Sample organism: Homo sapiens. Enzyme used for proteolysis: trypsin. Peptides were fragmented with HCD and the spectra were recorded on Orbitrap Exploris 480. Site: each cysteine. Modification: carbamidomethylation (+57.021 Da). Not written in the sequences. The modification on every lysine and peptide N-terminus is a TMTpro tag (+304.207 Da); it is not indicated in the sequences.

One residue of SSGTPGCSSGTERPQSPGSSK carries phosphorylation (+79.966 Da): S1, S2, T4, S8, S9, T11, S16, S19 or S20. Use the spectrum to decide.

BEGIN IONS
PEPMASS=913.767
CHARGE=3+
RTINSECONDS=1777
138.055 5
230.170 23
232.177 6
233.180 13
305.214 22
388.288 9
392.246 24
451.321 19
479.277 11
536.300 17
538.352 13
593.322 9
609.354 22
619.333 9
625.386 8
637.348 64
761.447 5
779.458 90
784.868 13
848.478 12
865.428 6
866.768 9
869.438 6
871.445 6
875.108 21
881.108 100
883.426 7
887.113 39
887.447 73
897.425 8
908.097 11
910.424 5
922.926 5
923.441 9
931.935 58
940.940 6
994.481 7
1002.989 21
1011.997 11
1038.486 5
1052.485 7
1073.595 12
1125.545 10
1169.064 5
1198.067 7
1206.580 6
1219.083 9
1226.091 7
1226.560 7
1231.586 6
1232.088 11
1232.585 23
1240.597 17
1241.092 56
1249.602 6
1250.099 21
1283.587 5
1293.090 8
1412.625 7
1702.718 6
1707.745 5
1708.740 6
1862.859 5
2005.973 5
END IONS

ion(s): y_3 at 625.386 and y_5 at 779.458 | fits: S16 | does not fit: S19. Compatible with y_2 at 538.352, y_3 at 625.386 and y_5 at 779.458: S16. Not compatible: S20. Agreement with b_13++ at 784.868, b_15++ at 897.425 and b_12 at 1412.625 is found for S16 but not for T11. The peptide is SSGTPGCSSGTERPQS(ph)PGSSK, with the modification on S16.

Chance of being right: 99%
Identified fragments:
305.214,intact tag
392.246,b_1
451.321,y_1
479.277,b_2
536.300,b_3
538.352,y_2
609.354,a_4
619.333,b_4-H2O
625.386,y_3
637.348,b_4
761.447,y_5-H2O
779.458,y_5
784.868,b_13++
848.478,y_6-H3PO4
881.108,prec-H3PO4+++
897.425,b_15++
908.097,prec-NH3+++
931.935,b_16-H3PO4++
1002.989,y_17-H3PO4++
1038.486,b_8
1052.485,b_19-H3PO4++
1073.595,y_8-H3PO4
1125.545,y_20-H3PO4++
1283.587,b_11
1412.625,b_12
1862.859,b_16-H3PO4